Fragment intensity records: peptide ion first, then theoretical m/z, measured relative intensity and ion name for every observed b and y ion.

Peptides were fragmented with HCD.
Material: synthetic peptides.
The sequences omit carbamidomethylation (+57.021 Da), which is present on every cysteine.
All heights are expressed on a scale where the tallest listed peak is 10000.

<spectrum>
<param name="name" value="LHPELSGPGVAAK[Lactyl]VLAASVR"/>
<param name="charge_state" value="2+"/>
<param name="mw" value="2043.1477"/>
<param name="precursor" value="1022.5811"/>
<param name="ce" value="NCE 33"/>
<MZ>251.150 1794.012 897.510 1057.636 1310.779 1454.833 1367.801 175.119 1567.917 986.599 616.378 432.257 1696.959 477.246 1156.705 915.562 715.446 655.893 503.294 1213.726 361.219</MZ>
<I>10000 6733 6616 6025 5615 5522 5474 3486 2556 2159 1361 1218 1035 1033 1027 938 913 851 715 668 504</I>
<assignment>"b2" "y18" "y18(2+)" "y10" "y13" "y15" "y14" "y1" "y16" "y9" "y6" "y4" "y17" "b4" "y11" "y8" "y7" "y13(2+)" "y5" "y12" "y3"</assignment>
</spectrum>

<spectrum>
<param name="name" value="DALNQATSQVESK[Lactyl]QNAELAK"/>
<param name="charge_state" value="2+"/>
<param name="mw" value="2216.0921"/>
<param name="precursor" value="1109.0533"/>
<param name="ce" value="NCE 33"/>
<MZ>1189.606 1604.813 1288.674 1503.765 187.071 1060.563 300.155 414.198 645.357 147.113 542.257 531.314 1675.850 460.277</MZ>
<I>10000 8789 6494 6484 5566 4373 4241 3999 3589 3354 3298 3047 2859 2372</I>
<assignment>"y10" "y14" "y11" "y13" "b2" "y9" "b3" "b4" "y6" "y1" "b5" "y5" "y15" "y4"</assignment>
</spectrum>

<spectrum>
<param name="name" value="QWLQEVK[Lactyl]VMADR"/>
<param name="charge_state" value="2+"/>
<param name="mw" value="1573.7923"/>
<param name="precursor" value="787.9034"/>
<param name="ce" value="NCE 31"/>
<MZ>1260.662 1147.578 1019.519 791.408 890.476 175.119 492.223 591.292 315.145 428.229 361.183 290.146 574.292 556.288 396.208 542.295 1446.741 630.834 784.399 685.330 445.742 1083.583 984.515 1214.624</MZ>
<I>10000 9243 9131 8291 7549 7529 6318 5845 5757 5049 3076 1332 928 872 544 504 491 470 464 349 244 52 45 18</I>
<assignment>"y10" "y9" "y8" "y6" "y7" "y1" "y4" "y5" "b2" "b3" "y3" "y2" "y9(2+)" "b4" "y6(2+)" "b8(2+)" "y11" "y10(2+)" "b6" "b5" "y7(2+)" "b8" "b7" "b9"</assignment>
</spectrum>

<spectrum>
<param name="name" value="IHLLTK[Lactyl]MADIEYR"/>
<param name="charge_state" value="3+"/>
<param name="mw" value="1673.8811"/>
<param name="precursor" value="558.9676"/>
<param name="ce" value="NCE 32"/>
<MZ>695.336 766.373 580.309 338.182 364.234 175.119 467.225 778.482 897.413 578.366 251.150 477.318 389.745 909.523 449.210 348.172 1095.587 781.406 980.560 549.268 1097.530 656.334</MZ>
<I>10000 8735 6680 5293 4099 4058 3975 3689 3486 3206 3027 2247 2183 1531 814 580 546 493 371 149 67 36</I>
<assignment>"y5" "y6" "y4" "y2" "b3" "y1" "y3" "b6" "y7" "b5" "b2" "b4" "b6(2+)" "b7" "y7(2+)" "y5(2+)" "b9" "y12(2+)" "b8" "y8(2+)" "y8" "y10(2+)"</assignment>
</spectrum>

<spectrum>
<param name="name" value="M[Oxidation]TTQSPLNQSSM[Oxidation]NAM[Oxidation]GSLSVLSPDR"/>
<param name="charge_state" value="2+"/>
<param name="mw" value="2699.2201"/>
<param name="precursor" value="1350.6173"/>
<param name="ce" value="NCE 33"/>
<MZ>474.231 387.199 175.119 249.090 587.315 773.415 1030.553 686.383 1248.625 973.531 1177.588 565.229</MZ>
<I>10000 7549 6416 5303 4202 4053 3054 2372 2129 2080 2080 1813</I>
<assignment>"y4" "y3" "y1" "b2" "y5" "y7" "y10" "y6" "y12" "y9" "y11" "b5"</assignment>
</spectrum>

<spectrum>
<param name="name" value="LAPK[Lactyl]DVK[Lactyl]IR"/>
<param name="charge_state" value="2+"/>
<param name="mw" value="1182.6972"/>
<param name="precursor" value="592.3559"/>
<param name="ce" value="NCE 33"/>
<MZ>500.295 999.583 702.414 902.531 587.388 175.119 185.128 488.319 535.814 451.769 288.203 1070.620 282.181</MZ>
<I>10000 3738 2639 1766 927 751 570 406 311 216 207 33 21</I>
<assignment>"y7(2+)" "y7" "y5" "y6" "y4" "y1" "b2" "y3" "y8(2+)" "y6(2+)" "y2" "y8" "b3"</assignment>
</spectrum>

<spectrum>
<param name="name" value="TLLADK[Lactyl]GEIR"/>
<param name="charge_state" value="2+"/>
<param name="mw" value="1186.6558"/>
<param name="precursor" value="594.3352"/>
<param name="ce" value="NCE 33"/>
<MZ>973.531 860.447 215.139 789.410 674.383 474.267 175.119 288.203 328.223 487.269 417.246 430.727 395.209 337.695 1086.615 399.260</MZ>
<I>10000 9668 6680 5112 3962 2041 1448 1331 1100 613 254 249 224 162 156 139</I>
<assignment>"y8" "y7" "b2" "y6" "y5" "y4" "y1" "y2" "b3" "y8(2+)" "y3" "y7(2+)" "y6(2+)" "y5(2+)" "y9" "b4"</assignment>
</spectrum>

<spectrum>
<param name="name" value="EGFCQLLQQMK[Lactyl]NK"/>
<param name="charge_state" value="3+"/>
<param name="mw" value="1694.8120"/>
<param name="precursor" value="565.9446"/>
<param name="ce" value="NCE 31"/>
<MZ>461.272 720.371 848.429 592.312 261.156 147.113 296.660 334.140 1074.598 961.514</MZ>
<I>10000 6885 5908 5791 3672 3003 1577 1310 1137 754</I>
<assignment>"y3" "y5" "y6" "y4" "y2" "y1" "y4(2+)" "b3" "y8" "y7"</assignment>
</spectrum>

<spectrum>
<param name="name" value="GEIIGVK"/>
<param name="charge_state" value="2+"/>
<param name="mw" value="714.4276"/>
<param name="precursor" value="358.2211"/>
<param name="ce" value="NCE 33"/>
<MZ>303.203 147.113 416.287 187.071 529.371 246.181 300.155 208.647 658.413</MZ>
<I>10000 7988 7100 4746 4065 2212 503 129 52</I>
<assignment>"y3" "y1" "y4" "b2" "y5" "y2" "b3" "y4(2+)" "y6"</assignment>
</spectrum>

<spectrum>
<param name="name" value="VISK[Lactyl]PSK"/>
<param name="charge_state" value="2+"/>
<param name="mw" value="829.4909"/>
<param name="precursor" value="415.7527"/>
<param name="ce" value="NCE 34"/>
<MZ>331.198 618.346 731.430 147.113 234.145 213.160 531.314 366.219</MZ>
<I>10000 3523 1327 1294 1163 798 746 132</I>
<assignment>"y3" "y5" "y6" "y1" "y2" "b2" "y4" "y6(2+)"</assignment>
</spectrum>

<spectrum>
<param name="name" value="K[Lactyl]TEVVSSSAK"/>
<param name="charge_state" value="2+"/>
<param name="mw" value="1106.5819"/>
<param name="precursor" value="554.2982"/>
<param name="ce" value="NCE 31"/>
<MZ>907.473 806.425 147.113 578.314 302.171 677.383 479.246 431.214 392.214 218.150 890.447 454.240 530.282 305.182 402.211</MZ>
<I>10000 9272 9048 4846 4722 4219 3962 3489 1954 1554 1276 1206 980 952 91</I>
<assignment>"y9" "y8" "y1" "y6" "b2" "y7" "y5" "b3" "y4" "y2" "b8" "y9(2+)" "b4" "y3" "b7(2+)"</assignment>
</spectrum>

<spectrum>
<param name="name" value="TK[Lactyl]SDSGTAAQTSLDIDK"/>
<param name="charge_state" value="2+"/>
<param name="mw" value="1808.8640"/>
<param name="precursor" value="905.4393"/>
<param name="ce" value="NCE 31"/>
<MZ>147.113 302.171 791.415 919.473 1219.616 1061.547 531.277 262.140 990.510 490.251 1508.708 504.230 718.331 690.367 604.276 603.335 1421.675 820.368</MZ>
<I>10000 5337 1757 1432 1379 1262 1225 1177 1077 902 831 794 732 705 660 580 484 482</I>
<assignment>"y1" "b2" "y7" "y8" "y12" "y10" "y10(2+)" "y2" "y9" "y4" "y15" "b4" "b14(2+)" "y6" "b12(2+)" "y5" "y14" "b8"</assignment>
</spectrum>